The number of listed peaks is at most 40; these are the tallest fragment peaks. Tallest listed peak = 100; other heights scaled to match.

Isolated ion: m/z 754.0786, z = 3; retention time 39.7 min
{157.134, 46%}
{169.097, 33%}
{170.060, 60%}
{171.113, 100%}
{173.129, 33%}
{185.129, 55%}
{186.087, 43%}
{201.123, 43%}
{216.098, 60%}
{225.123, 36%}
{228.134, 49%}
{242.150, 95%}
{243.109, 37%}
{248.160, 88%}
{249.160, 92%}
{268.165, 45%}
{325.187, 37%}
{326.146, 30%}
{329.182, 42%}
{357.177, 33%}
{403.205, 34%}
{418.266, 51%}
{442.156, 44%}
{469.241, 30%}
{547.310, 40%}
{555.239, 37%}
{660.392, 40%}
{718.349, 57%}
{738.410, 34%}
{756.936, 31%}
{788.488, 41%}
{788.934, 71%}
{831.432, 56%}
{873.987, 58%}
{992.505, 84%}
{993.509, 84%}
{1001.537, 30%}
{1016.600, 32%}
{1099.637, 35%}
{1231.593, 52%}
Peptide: VAGTNAGITALQM(ox)DIKIEGITK
Posterior probability: 99%
Molecular formula: C97H170N26O33S
Precursor mass error: -0.2 ppm
Matched intensity: 44%
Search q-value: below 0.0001
From protein: Polyribonucleotide nucleotidyltransferase (pnp, B6ENE6)
Protein's organism: Aliivibrio salmonicida
Stretches of unproven order: V1-A2, N5-A6, G7-I8, A10-M13, D14-I15, G19-I20, T21-K22
Peaks accounted for:
y2 +TK 248.160
y4 +GI 418.266
y5 +E 547.310
y6 +I 660.392
y7 +K 788.488
y9 +DI 1016.600
y13^2+ 738.410
y14^2+ +T 788.934
y16^2+ +GI 873.987
b2 +VA 171.113
b3 +G 228.134
b4 +T 329.182
y4-NH3^2+ 201.123
y10-CH4SO 1099.637
y14-CH4SO^2+ 756.936
int AGI 242.150
int NAG 243.109

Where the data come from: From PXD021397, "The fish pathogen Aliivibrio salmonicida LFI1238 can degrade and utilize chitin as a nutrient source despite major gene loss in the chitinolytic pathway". The biological material was derived from Aliivibrio salmonicida LFI1238. Conditions of this sample: strain: LFI1238; medium: minimal medium with 1% beta-chitin as sole carbon source; time: mid-exponential phase. Protease used: trypsin. Acquisition: HCD on Q Exactive.